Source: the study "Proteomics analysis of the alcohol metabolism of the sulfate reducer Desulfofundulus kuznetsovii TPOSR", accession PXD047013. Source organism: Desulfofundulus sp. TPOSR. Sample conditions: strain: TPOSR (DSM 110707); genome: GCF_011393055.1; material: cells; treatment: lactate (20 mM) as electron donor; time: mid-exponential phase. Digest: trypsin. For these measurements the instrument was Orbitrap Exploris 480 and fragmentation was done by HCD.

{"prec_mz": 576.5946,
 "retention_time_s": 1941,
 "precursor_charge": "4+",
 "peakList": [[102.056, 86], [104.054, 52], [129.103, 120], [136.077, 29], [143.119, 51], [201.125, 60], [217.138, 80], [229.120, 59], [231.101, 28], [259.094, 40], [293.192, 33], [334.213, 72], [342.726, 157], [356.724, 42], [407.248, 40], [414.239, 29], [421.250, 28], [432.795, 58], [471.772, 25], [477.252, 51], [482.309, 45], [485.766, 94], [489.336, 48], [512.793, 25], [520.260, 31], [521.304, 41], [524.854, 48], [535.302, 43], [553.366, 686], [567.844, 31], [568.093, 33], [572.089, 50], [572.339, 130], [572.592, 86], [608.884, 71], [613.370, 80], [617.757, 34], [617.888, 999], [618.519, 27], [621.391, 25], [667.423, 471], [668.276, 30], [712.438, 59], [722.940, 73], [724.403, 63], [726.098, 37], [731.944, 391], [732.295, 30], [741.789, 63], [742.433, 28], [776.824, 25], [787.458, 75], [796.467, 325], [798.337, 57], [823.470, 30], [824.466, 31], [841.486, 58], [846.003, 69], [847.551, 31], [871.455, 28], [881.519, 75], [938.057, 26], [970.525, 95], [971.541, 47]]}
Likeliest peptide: KGDKLAVEEVEGAILLRPIPR
Match probability: 99%
Calculated mass: 2302.3373 Da; Precursor error: +5.2 ppm; Matched intensity: 78%; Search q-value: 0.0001
Assigned peaks: 102.056 [imm E] | 201.125 [internal-VE-CO] | 229.120 [internal-VE] | 231.101 [internal-EE-CO] | 259.094 [internal-EE] | 356.724 [b7++] | 414.239 [internal-GDKL] | 421.250 [b8++] | 432.795 [y7++] | 477.252 [b9-NH3++] | 482.309 [y4] | 485.766 [b9++] | 489.336 [y8++] | 524.854 [y9++] | 535.302 [b10++] | 553.366 [y10++] | 572.089 [precursor-H2O++++] | 572.339 [precursor-NH3++++] | 572.592 [precursor-NH3++++ isotope] | 608.884 [y11-H2O++] | 613.370 [b6] | 617.888 [y11++] | 621.391 [y5-NH3] | 667.423 [y12++] | 712.438 [b7] | 722.940 [y13-H2O++] | 731.944 [y13++] | 787.458 [y14-H2O++] | 796.467 [y14++] | 823.470 [b8-H2O] | 824.466 [b8-H2O isotope] | 841.486 [b8] | 846.003 [y15++] | 847.551 [y7-NH3] | 881.519 [y16++] | 938.057 [y17++] | 970.525 [b9]